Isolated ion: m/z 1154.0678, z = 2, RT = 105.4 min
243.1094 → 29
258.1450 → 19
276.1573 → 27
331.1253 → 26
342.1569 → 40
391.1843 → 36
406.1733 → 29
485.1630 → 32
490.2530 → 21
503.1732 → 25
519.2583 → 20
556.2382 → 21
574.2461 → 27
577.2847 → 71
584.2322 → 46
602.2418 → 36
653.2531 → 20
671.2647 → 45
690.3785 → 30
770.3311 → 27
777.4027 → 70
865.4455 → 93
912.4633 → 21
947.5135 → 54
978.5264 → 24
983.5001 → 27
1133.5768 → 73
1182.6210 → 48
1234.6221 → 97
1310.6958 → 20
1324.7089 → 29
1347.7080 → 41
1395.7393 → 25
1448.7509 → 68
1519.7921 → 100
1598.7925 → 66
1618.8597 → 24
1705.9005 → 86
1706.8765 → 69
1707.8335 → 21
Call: DGGTDGVSVATLTGEGLSLSVDEK (almost certain, 99%)
Modified residues: none
Formula: C95H159N25O41
Intensity explained: 64%
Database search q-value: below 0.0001
Neutral mass: 2306.121 Da
Residues whose order the peaks leave open: D1-T4, D5-G6, G14-E15, G16-L17, E23-K24
Annotated peaks: 258.1450 (y2-H2O) | 276.1573 (y2) | 331.1253 (b4) | 391.1843 (y3) | 485.1630 (b6-H2O) | 490.2530 (y4) | 503.1732 (b6) | 574.2461 (a7) | 577.2847 (y5) | 584.2322 (b7-H2O) | 602.2418 (b7) | 671.2647 (b8-H2O) | 690.3785 (y6) | 770.3311 (b9-H2O) | 777.4027 (y7) | 947.5135 (y9) | 1133.5768 (y11) | 1234.6221 (y12) | 1347.7080 (y13) | 1448.7509 (y14) | 1519.7921 (y15) | 1618.8597 (y16) | 1705.9005 (y17)

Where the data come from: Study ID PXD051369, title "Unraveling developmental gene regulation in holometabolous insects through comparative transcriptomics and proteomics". Sample source (organism): Bombyx mori. Sample conditions: material: whole animal; time: pupa, day 3 post-pupation; stage: pupa. Digestion of the proteins employed trypsin. The instrument was Orbitrap Exploris 480, and the fragmentation method was HCD.